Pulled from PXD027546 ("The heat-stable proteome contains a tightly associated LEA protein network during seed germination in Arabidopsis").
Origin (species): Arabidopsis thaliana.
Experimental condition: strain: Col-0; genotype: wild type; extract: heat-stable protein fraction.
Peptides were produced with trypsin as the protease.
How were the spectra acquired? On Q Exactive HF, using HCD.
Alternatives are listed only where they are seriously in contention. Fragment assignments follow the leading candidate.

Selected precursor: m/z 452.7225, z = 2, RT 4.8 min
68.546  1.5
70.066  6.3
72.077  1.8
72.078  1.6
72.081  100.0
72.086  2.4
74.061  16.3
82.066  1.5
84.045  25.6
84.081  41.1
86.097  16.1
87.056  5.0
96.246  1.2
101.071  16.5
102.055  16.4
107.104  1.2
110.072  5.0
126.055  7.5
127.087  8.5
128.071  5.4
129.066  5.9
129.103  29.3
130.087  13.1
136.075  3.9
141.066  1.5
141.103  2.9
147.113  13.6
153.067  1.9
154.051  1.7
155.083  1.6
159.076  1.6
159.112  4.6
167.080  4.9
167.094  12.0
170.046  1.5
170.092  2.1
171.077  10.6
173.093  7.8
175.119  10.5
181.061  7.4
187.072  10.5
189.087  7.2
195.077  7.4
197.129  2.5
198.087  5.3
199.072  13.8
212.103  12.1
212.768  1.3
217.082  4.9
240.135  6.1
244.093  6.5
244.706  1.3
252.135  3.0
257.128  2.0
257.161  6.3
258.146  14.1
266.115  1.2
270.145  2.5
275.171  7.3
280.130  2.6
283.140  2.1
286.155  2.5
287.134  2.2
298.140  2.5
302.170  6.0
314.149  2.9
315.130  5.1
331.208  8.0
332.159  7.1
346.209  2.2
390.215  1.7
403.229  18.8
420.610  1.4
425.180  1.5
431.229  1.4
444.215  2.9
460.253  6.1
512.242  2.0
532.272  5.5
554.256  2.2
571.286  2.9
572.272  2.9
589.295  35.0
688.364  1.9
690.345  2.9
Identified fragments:
147.113	y1
275.171	y2
346.209	y3
403.229	y4
532.272	y5
589.295	y6
688.364	y7
217.082	b2
129.103	y1-H2O
130.087	y1-NH3
257.161	y2-H2O
258.146	y2-NH3
571.286	y6-H2O
572.272	y6-NH3
199.072	b2-H2O
298.140	b3-H2O
102.055	a1
189.087	a2
244.093	int. GEG
315.130	int. GEGA
72.081	V immonium
84.045	E-H2O immonium
84.081	K-NH3 immonium
101.071	Q immonium
Possible identities: {"ESVGEGAQK": "99%"}
Mods: none
Formula: C36H61N11O16
Mass error: +0.7 ppm
Matched intensity: 59%
Backbone bonds with an ion: 7 of 8
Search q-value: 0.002
Residues whose order the peaks leave open: E1-S2